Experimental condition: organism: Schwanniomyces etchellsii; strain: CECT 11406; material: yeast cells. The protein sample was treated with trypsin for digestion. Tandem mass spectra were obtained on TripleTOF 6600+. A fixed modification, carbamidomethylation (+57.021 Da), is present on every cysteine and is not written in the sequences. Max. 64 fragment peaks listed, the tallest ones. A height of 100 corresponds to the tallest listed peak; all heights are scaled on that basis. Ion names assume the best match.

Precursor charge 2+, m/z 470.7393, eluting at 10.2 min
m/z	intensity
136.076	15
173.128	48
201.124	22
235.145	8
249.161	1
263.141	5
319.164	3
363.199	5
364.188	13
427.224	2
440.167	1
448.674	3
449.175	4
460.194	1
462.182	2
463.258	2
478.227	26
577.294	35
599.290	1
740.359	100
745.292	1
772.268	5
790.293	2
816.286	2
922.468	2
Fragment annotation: y6 = 740.359, a2 = 173.128, y5 = 577.294, y4 = 478.227, b2 = 201.124, immonium Y = 136.076, b3 = 364.188, YV-CO internal = 235.145, y3 = 363.199, YV internal = 263.141, b4 = 463.258, y7^2 = 427.224
Sequence: SLYVDTSR
Confidence in the match: 99%
Calculated mass: 939.4662 Da
Cleavages seen: 5 of 7
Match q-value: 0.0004
Neutral mass: 939.464 Da